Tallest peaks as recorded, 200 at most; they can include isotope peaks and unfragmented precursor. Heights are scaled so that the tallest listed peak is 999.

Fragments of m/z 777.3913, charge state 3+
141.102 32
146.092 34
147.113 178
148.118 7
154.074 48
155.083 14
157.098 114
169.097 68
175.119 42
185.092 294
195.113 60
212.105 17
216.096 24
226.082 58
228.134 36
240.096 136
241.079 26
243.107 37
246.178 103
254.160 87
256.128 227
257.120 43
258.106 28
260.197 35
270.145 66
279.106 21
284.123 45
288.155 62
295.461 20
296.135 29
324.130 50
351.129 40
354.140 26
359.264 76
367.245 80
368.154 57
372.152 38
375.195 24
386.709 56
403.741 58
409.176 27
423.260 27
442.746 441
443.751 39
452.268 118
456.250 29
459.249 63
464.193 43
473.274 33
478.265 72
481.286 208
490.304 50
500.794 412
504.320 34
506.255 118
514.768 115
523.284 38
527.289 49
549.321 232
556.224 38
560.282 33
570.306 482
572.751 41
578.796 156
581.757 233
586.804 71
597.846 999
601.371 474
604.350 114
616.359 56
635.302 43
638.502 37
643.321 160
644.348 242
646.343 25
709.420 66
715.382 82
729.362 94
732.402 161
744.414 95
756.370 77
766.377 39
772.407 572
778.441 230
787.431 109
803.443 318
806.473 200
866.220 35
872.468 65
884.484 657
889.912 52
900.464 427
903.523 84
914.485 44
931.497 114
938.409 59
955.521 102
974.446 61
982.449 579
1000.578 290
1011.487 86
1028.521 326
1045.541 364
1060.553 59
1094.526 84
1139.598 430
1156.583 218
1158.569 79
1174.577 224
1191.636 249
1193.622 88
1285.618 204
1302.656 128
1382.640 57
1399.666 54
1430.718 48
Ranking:
1. RPLNYQQQQENQAQNMLVK, 0.99
PTMs: none; Elemental formula: C98H160N32O32S; Monoisotopic mass: 2329.1597 Da; Precursor mass error: -3.3 ppm; Backbone bonds with an ion: 17 of 18; Precursor neutral mass: 2329.152 Da
Fragment ions:
y1	147.113
y2	246.178
y3	359.264
y4	490.304
y5	604.350
y6	732.402
y7	803.443
y8	931.497
y9	1045.541
y9^2	523.284
y10	1174.577
y11	1302.656
y12	1430.718
y16^2	982.449
b2	254.160
b3	367.245
b4	481.286
b5	644.348
b6	772.407
b6^2	386.709
b7	900.464
b8	1028.521
b8^2	514.768
b9	1156.583
b9^2	578.796
b10	1285.618
b10^2	643.321
b11	1399.666
y4-NH3	473.274
y6-NH3	715.382
y8-NH3	914.485
b3-H2O^2	175.119
b8-NH3	1011.487
b8-NH3^2	506.255
b11-NH3	1382.640
a6	744.414
a7	872.468
int LN	228.134
int QE-H2O	240.096
int NQ	243.107
int QE	258.106
int QEN-H2O	354.140
int QEN	372.152
y1 iso1	148.118

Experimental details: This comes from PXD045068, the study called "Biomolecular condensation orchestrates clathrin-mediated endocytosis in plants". The sample was taken from Arabidopsis thaliana. The study asks how the disordered TPLATE complex subunits AtEH1 and AtEH2 drive biomolecular condensation during clathrin-mediated endocytosis in plants. Proximity labelling with AtEH1 fused to TurboID in Arabidopsis cell suspension cultures identified proximal proteins, compared against a large set of TurboID experiments with unrelated baits. Conditions of this sample: strain: PSB-D; material: cell suspension culture. Digested with trypsin. The data come from Q Exactive.